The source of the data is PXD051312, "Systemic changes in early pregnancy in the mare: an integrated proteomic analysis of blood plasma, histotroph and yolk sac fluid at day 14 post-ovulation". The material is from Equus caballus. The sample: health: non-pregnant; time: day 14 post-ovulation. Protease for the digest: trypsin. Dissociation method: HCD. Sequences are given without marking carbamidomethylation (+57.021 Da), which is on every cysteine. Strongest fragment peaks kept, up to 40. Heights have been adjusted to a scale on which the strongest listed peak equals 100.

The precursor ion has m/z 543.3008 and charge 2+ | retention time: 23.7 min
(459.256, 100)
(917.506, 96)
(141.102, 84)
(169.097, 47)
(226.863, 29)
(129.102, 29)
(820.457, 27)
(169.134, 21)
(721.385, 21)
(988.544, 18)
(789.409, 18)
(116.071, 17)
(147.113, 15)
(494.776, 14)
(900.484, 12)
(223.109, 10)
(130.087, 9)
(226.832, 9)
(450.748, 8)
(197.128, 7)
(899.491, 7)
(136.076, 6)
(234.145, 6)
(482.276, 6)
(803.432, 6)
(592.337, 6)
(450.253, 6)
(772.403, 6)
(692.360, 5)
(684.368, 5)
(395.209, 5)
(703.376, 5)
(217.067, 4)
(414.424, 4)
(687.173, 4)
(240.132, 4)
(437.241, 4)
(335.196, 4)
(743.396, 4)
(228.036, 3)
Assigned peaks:
129.102	y1-H2O
130.087	y1-NH3
141.102	a2
147.113	y1
169.097	b2
169.134	int(PV-CO)
197.128	int(PV)
234.145	y2
335.196	y3
450.253	y8-H2O++
450.748	y8-NH3++
459.256	y8++
482.276	int(PVER)
494.776	y9++
592.337	y5
684.368	int(PVERTT)
703.376	y6-H2O
721.385	y6
803.432	y7-NH3
820.457	y7
899.491	y8-H2O
900.484	y8-NH3
917.506	y8
988.544	y9
Candidates: {"PAPVERTTSK": "very strong, 99%"}
Elemental formula: C46H80N14O16 | Theoretical neutral mass: 1084.5877 Da | Precursor error: -0.6 ppm | Explained intensity: 81% | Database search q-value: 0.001 | From protein: Immunoglobulin heavy constant mu (IGHM, H9GZQ9) | Location: 336-345 | Species: Equus caballus | Residues the ladder does not order: R6-T7